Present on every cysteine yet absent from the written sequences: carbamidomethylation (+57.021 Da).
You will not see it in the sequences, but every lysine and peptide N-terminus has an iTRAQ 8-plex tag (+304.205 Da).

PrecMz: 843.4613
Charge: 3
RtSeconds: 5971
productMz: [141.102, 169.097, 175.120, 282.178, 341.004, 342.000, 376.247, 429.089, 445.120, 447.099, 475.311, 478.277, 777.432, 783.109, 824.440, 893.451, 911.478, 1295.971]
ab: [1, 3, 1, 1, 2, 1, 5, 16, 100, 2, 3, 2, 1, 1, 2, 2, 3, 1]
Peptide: AVFSDSLVPALEAFGLEGVFR (confidence 90%)
Calculated mass: 2527.3629 Da
Mass error: -0.3 ppm
Intensity explained: 12%
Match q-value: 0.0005
Observed mass: 2527.362 Da
Annotation: 175.120 y1; 478.277 y4; 777.432 y7; 376.247 b1; 475.311 b2; 824.440 b5; 911.478 b6; 893.451 b6-H2O

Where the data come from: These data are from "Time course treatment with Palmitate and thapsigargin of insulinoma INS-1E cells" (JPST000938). Sample from Rattus rattus. Recorded for this sample: material: INS-1E insulinoma cells; strain: INS-1E. The peptides result from digestion with trypsin. MS/MS on LTQ Orbitrap Velos, fragmentation by HCD.